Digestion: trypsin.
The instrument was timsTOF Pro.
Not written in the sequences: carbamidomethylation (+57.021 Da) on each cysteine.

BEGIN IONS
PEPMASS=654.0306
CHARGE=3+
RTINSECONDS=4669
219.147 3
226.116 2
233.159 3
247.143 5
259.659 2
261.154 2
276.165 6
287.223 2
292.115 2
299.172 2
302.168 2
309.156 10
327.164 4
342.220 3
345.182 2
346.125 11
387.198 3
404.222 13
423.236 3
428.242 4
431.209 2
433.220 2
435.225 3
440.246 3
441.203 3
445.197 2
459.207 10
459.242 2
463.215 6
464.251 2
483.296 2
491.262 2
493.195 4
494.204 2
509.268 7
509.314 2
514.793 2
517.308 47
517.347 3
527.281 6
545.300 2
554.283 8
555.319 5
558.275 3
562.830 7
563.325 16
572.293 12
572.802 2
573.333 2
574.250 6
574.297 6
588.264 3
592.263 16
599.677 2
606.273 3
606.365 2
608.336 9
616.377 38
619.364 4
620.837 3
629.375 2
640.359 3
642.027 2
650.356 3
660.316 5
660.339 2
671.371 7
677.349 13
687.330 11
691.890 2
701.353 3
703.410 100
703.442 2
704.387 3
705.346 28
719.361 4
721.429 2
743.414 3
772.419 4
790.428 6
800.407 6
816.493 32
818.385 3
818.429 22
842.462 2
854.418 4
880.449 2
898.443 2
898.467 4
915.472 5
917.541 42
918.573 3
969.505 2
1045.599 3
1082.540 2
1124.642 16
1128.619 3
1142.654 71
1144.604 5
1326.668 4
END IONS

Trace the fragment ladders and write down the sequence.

Precursor m/z 654.0306, charge 3+, neutral mass 1959.070 Da.

y series, reading in from the C-terminus, initial value water plus a proton (19.018):
y2 276.165: +257.147 = perhaps E + K, or R + T (order unknown)
y3 404.222: +128.057 = Q
y4 517.308: +113.086 = L/I
y5 616.377: +99.069 = V
y6 703.410: +87.033 = S
y7 816.493: +113.083 = L/I
y8 917.541: +101.048 = T
y9 1045.599: +128.058 = Q
y10 1142.654: +97.055 = P
Subtract the last y ion from the whole peptide (MH+): 817.42 = an unassigned stretch

The b ladder begins at 1.007 (a proton) and is read from the N-terminus:
b2 247.143: +246.136 = perhaps F + V (order unknown)
b4 463.215: +216.072 = perhaps D + T, or E + S (order unknown)
b5 592.263: +129.048 = E
b6 705.346: +113.083 = L/I
b7 818.429: +113.083 = L/I
b8 915.472: +97.043 = P

The steps fix [gap 246.136][gap 216.072]ELLPQTLSVLQ[gap 257.147], where a mass stands for residues that they leave open. L stands for leucine or isoleucine, which have the same mass.

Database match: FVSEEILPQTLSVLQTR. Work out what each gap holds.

FV weighs 246.137, for the gap of 246.136.
SE weighs 216.075, for the gap of 216.072.
TR weighs 257.149, for the gap of 257.147.
The peptide's calculated mass is 1959.068 Da.

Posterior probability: 0.99
Labelled peaks:
a2	219.147
int PQ	226.116
b2	247.143
y2	276.165
int PQT-H2O	309.156
int PQT	327.164
int SEE	346.125
y3-NH3	387.198
y3	404.222
a4	435.225
int SEEI	459.207
b4	463.215
y9-NH3++	514.793
y4	517.308
int PQTLS	527.281
y10-H2O++	562.830
y10-NH3++	563.325
b5-H2O	574.250
b5	592.263
y5	616.377
y11-H2O++	619.364
a6	677.349
b6-H2O	687.330
y6	703.410
b6	705.346
a7	790.428
b7-H2O	800.407
y7	816.493
b7	818.429
b8	915.472
y8	917.541
y9	1045.599
y10-H2O	1124.642
y10	1142.654
b10	1144.604